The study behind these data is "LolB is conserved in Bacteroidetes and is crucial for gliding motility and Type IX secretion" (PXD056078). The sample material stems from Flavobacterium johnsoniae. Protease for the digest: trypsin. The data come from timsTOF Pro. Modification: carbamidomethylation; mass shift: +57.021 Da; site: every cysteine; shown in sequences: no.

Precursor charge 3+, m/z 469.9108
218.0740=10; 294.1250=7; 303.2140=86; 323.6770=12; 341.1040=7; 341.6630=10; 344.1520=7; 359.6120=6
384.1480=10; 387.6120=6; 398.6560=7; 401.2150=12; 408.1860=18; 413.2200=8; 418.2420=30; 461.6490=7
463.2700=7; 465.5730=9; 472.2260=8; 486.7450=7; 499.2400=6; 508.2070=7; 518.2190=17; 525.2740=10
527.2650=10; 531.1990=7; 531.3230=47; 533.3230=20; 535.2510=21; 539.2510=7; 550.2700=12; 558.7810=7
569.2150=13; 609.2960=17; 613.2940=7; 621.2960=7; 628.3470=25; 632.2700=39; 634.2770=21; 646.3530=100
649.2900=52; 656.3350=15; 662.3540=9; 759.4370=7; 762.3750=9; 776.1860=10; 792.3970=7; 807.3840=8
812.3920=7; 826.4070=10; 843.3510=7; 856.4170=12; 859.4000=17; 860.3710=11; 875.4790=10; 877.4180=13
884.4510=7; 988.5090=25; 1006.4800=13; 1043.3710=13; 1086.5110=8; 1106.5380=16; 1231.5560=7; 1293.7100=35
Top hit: KYQDNIDIDKR
Chance of being right: 99%
Alternative assignments: none
Modifications: none; Molecular formula: C60H98N18O21; Mass error: -3.4 ppm; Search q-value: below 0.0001; Neutral mass: 1406.711 Da; Order not shown by the fragments: K1-Y2, K10-R11
Identified fragments: 303.2140 y2; 418.2420 y3; 531.3230 y4; 646.3530 y5; 323.6770 y5^2+; 759.4370 y6; 988.5090 y8; 558.7810 y9^2+; 535.2510 b4; 649.2900 b5; 762.3750 b6; 877.4180 b7; 401.2150 y3-17; 628.3470 y5-18; 550.2700 y9-17^2+; 518.2190 b4-17; 632.2700 b5-17; 859.4000 b7-18; 860.3710 b7-17; 486.7450 b8-18^2+; 621.2960 a5